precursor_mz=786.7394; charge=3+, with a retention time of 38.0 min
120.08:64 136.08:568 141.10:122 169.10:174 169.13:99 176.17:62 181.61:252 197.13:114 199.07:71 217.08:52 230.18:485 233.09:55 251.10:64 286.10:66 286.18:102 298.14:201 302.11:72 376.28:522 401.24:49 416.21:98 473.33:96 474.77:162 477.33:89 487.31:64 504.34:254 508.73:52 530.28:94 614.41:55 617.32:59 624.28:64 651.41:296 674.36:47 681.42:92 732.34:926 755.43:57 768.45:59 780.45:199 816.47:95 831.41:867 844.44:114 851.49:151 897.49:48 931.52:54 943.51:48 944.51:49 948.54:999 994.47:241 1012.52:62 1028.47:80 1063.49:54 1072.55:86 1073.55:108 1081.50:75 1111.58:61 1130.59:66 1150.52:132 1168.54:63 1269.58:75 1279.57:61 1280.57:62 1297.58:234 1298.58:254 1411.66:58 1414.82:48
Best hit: [+229.1629]-GNESDVYSSEIPAEFQK[+229.1629]
Probability: 99%
Modifications: a TMT 6/10/11-plex tag on the N-terminus and a TMT 6/10/11-plex tag on K17 | Calculated mass: 2357.1793 Da | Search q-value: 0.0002 | Protein match: Valine--tRNA ligase (valS, Q8XCB3) | Species: Escherichia coli | Neutral mass: 2357.196 Da | Residues whose order the peaks leave open: G1-N2
Marked peaks: 120.08 -> immonium F; 136.08 -> immonium Y; 141.10 -> internal PA-CO; 169.10 -> internal PA; 199.07 -> internal ES-H2O; 217.08 -> internal ES; 233.09 -> internal YS-H2O; 251.10 -> internal YS; 298.14 -> internal PAE; 376.28 -> y1; 401.24 -> b2; 474.77 -> y6(2+); 487.31 -> y2-NH3; 504.34 -> y2; 530.28 -> b3; 617.32 -> b4; 651.41 -> y3; 674.36 -> y10-NH3(2+); 732.34 -> b5; 780.45 -> y4; 831.41 -> b6; 851.49 -> y5; 931.52 -> y6-NH3; 948.54 -> y6; 994.47 -> b7; 1063.49 -> b8-H2O; 1081.50 -> b8; 1150.52 -> b9-H2O; 1168.54 -> b9; 1269.58 -> a10; 1279.57 -> b10-H2O; 1280.57 -> b10-NH3; 1297.58 -> b10; 1298.58 -> b10 13C

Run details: The sample was taken from Escherichia coli. Experimental condition: strain: DH5-alpha; material: cell lysate digest; medium: LB broth. Cleaved with trypsin. Spectra were acquired by HCD fragmentation; the instrument was Orbitrap Fusion.